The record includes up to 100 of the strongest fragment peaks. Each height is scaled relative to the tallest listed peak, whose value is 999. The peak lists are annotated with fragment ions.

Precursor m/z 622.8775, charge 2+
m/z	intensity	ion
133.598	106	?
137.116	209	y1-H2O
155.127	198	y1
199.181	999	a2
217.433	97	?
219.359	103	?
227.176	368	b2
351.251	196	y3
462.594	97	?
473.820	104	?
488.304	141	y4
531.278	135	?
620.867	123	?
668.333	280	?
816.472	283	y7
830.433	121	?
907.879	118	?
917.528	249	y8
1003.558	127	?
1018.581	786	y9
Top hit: IITTTNLHPVK[Label:13C(6)15N(2)]
Chance of being right: 0.99
Modifications: a heavy SILAC label on K11; Share of listed intensity explained: 71%; Cleavages seen: 6 of 10; Protein match: Ankyrin repeat and MYND domain-containing protein 2 (ANKMY2, Q8IV38); Taxon: Homo sapiens; Measured neutral mass: 1243.740 Da; Order not shown by the fragments: T5-L7, P9-V10

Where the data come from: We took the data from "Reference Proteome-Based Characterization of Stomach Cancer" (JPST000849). The sample originates from Homo sapiens. Gastric cancer cell lysates mixed with a heavy SILAC-labelled reference proteome, digested, peptides fractionated, and fractions analysed by LC-MS/MS on a Q Exactive. The digesting enzyme was trypsin. Fragment spectra were generated by HCD and measured on Q Exactive.